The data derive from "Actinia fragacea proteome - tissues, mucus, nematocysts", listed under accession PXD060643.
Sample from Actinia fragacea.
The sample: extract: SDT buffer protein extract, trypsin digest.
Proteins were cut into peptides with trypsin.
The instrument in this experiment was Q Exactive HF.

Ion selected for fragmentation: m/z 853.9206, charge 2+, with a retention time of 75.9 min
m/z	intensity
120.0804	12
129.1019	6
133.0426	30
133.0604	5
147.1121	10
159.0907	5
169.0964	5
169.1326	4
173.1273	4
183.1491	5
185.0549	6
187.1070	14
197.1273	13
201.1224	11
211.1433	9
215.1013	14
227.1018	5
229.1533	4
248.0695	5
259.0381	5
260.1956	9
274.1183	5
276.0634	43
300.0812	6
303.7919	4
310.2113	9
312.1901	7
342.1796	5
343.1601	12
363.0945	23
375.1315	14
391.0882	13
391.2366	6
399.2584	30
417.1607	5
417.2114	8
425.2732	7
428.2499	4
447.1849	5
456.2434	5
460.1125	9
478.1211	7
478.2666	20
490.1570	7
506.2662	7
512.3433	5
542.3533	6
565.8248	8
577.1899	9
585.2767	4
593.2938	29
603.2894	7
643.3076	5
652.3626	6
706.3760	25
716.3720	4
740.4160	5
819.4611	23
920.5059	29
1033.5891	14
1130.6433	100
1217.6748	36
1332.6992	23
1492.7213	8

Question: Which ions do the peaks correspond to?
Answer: 129.1019 y1-H2O, 133.0426 imm C(cam), 147.1121 y1, 183.1491 int. PL-CO, 187.1070 a2, 211.1433 int. PL, 215.1013 b2, 248.0695 int. DC(+57.02)-CO, 260.1956 y2, 276.0634 int. DC(+57.02), 312.1901 int. PLT, 363.0945 int. C(+57.02)DS, 375.1315 b3, 391.0882 int. DC(+57.02)D, 391.2366 y3, 425.2732 int. PLTL, 447.1849 int. IDSM, 478.1211 int. DC(+57.02)DS, 478.2666 y4, 490.1570 b4, 565.8248 y10 2+, 577.1899 b5, 593.2938 y5, 706.3760 y6, 819.4611 y7, 920.5059 y8, 1033.5891 y9, 1130.6433 y10, 1217.6748 y11, 1332.6992 y12, 1492.7213 y13

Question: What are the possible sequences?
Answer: VDC(+57.02)DSPLTLIDSMLK (confidence 0.99)

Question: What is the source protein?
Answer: Acid sphingomyelinase-like phosphodiesterase 3a isoform X1 (LOC116289175, A0A6P8H8R7, Actinia tenebrosa), residues 141 to 155.